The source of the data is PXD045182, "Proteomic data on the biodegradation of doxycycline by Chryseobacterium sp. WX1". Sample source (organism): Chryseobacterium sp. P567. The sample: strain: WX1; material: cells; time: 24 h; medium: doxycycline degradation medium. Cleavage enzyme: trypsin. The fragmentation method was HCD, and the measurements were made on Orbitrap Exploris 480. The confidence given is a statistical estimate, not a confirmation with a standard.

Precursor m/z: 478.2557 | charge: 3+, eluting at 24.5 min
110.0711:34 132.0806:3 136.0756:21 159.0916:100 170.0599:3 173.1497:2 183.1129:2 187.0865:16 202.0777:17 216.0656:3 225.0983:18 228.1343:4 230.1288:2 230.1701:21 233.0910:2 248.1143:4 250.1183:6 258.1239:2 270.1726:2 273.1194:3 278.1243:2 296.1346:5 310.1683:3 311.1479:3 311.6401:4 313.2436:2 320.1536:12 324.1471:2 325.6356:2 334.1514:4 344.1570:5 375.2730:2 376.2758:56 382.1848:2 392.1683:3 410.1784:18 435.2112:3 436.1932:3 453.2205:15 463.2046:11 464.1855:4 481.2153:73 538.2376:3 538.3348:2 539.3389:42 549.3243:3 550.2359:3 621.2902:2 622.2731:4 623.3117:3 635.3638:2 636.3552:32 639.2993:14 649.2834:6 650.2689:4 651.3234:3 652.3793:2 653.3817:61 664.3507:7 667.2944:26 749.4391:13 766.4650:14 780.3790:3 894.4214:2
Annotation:
* 376.2758 = y1
* 539.3389 = y2
* 270.1726 = y2²⁺
* 653.3817 = y3
* 766.4650 = y4
* 225.0983 = b2
* 296.1346 = b3
* 410.1784 = b4
* 481.2153 = b5
* 667.2944 = b6
* 334.1514 = b6²⁺
* 780.3790 = b7
* 894.4214 = b8
* 636.3552 = y3-NH3
* 749.4391 = y4-NH3
* 278.1243 = b3-H2O
* 392.1683 = b4-H2O
* 463.2046 = b5-H2O
* 464.1855 = b5-NH3
* 649.2834 = b6-H2O
* 650.2689 = b6-NH3
* 325.6356 = b6-NH3²⁺
* 382.1848 = a4
* 453.2205 = a5
* 639.2993 = a6
* 228.1343 = internal LN
* 230.1288 = internal AW-CO
* 258.1239 = internal AW
* 273.1194 = internal SAN
* 344.1570 = internal SANA
* 110.0711 = imm H
* 136.0756 = imm Y
* 159.0916 = imm W
* 230.1701 = intact tag
Top hit: HSANAWLNYK(tmt)
Assignment confidence: 0.99
Mods: a TMT 6/10/11-plex tag on K10
Chemical formula: C63[13C]4H98N17[15N]O17
Error: -0.6 ppm
Share of listed intensity explained: 83%
Bonds covered: 8 of 9
Precursor neutral mass: 1431.745 Da
Order not shown by the fragments: H1-S2